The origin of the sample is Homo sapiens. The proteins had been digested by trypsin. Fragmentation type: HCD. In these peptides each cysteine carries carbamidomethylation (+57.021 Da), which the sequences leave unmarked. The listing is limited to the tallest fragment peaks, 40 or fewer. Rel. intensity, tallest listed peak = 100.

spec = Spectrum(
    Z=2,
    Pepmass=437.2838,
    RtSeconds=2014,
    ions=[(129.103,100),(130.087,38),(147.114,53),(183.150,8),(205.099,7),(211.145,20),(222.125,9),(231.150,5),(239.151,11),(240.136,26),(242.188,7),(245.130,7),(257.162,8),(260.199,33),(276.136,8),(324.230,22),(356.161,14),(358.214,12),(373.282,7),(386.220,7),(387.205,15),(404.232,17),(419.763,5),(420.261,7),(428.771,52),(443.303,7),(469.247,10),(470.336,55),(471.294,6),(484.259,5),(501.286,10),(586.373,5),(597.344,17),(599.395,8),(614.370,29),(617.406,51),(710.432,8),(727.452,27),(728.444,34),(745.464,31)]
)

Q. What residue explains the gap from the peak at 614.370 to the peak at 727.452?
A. Delta = 113.082; match: leucine or isoleucine (L/I) (residue mass 113.084).

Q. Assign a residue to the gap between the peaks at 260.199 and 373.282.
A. The peaks are 113.083 apart, matching leucine or isoleucine (L/I) with residue mass 113.084.

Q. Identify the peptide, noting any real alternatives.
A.
#1 KQFPLLK, 99%

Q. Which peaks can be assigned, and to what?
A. 147.114 = y1 | 260.199 = y2 | 373.282 = y3 | 470.336 = y4 | 617.406 = y5 | 745.464 = y6 | 257.162 = b2 | 404.232 = b3 | 501.286 = b4 | 614.370 = b5 | 727.452 = b6 | 129.103 = y1-H2O | 130.087 = y1-NH3 | 242.188 = y2-H2O | 728.444 = y6-NH3 | 239.151 = b2-H2O | 240.136 = b2-NH3 | 386.220 = b3-H2O | 387.205 = b3-NH3 | 484.259 = b4-NH3 | 597.344 = b5-NH3 | 710.432 = b6-NH3 | 586.373 = a5 | 428.771 = p-NH3++ | 183.150 = internal PL-CO | 211.145 = internal PL | 245.130 = internal FP | 276.136 = internal QF | 324.230 = internal PLL | 358.214 = internal FPL

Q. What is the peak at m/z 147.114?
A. m/z 147.114 = y1; the last residue (K), charge 1+.

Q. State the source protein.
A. tRNA wybutosine-synthesizing protein 5 (TYW5, A2RUC4), residues 123 to 129.